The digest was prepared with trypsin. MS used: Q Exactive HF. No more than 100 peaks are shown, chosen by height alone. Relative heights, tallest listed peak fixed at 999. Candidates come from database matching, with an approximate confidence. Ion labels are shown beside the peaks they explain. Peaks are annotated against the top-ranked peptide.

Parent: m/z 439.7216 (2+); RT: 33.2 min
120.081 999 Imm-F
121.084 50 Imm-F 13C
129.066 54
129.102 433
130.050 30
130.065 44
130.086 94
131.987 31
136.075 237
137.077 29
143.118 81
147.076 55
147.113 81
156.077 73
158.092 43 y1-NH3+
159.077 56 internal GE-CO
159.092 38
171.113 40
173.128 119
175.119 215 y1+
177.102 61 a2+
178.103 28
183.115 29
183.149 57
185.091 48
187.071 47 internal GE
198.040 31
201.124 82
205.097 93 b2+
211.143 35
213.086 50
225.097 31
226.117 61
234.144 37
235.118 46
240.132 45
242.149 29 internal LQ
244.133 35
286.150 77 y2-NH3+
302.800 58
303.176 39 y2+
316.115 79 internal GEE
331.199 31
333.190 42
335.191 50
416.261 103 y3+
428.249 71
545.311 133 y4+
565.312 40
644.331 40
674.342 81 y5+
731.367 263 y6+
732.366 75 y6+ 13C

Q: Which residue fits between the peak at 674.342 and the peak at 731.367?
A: Observed 57.025, residue mass 57.021, matched to glycine (G).

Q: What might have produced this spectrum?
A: FGEELQR
Certainty: 0.99
Alternatives: none in contention

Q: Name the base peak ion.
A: The identity of the m/z 120.081 peak is Imm-F: the immonium ion of phenylalanine.

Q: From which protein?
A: SAP domain-containing protein (Aud_007659, A0A8E0QTK1, Aspergillus udagawae), residues 235 to 241; number of other genes with the same peptide: 2.

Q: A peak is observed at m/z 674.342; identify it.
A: m/z 674.342 is due to y5+, that is, the last 5 residues (EELQR), charge 1+.

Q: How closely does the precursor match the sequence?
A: Referenced to the computed m/z of 439.7220, the error is -0.8 ppm.